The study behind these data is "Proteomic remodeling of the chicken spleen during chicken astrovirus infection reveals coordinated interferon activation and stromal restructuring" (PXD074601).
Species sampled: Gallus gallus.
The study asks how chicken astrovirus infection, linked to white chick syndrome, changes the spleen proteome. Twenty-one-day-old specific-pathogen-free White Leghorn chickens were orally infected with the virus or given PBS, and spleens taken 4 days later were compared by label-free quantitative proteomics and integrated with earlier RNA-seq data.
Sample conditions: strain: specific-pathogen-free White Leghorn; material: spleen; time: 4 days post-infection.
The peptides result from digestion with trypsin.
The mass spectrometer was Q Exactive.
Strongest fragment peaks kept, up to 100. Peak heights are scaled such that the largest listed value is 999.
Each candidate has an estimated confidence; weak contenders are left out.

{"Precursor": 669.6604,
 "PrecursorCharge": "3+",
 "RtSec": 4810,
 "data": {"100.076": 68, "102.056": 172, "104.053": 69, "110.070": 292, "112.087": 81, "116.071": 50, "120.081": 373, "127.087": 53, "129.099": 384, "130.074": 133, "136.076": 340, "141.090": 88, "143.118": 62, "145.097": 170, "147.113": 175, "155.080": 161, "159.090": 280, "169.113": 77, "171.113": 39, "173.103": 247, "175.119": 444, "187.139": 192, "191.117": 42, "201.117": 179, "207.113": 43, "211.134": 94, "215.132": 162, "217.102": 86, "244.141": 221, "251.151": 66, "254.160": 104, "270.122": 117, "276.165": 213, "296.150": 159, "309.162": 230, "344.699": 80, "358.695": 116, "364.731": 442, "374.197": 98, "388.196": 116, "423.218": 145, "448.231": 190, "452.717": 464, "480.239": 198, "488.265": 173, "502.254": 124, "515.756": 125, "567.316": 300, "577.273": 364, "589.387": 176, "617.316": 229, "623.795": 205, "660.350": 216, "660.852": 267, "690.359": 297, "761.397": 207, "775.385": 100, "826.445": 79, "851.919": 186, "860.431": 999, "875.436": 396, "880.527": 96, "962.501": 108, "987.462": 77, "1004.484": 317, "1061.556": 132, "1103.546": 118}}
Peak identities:
ion	m/z
y1+	175.119
y3+	448.231
y4+	577.273
y5+	690.359
y6+	761.397
y7+	875.436
y8+	1004.484
y9+	1103.546
y14++	860.431
b7+	775.385
b7++	388.196
b8++	452.717
b9++	502.254
b11++	623.795
y8-NH3+	987.462
y14-NH3++	851.919
b2-H2O+	155.080
a2+	145.097
internal PR	254.160
internal PRPHE	617.316
Imm-E	102.056
Imm-H	110.070
Imm-R-NH3	112.087
Imm-W	159.090
ID: ATDPRPHEVENAIESWR
P(correct): 99%
Chemical formula: C86H131N27O29
Mass error: -0.6 ppm
Intensity explained: 48%
From protein: F-actin-capping protein subunit alpha-2 (CAPZA2, P28497)
Protein positions: 105-121
Organism: Gallus gallus
Order taken from the database: A1-D3, P4-H7, S15-W16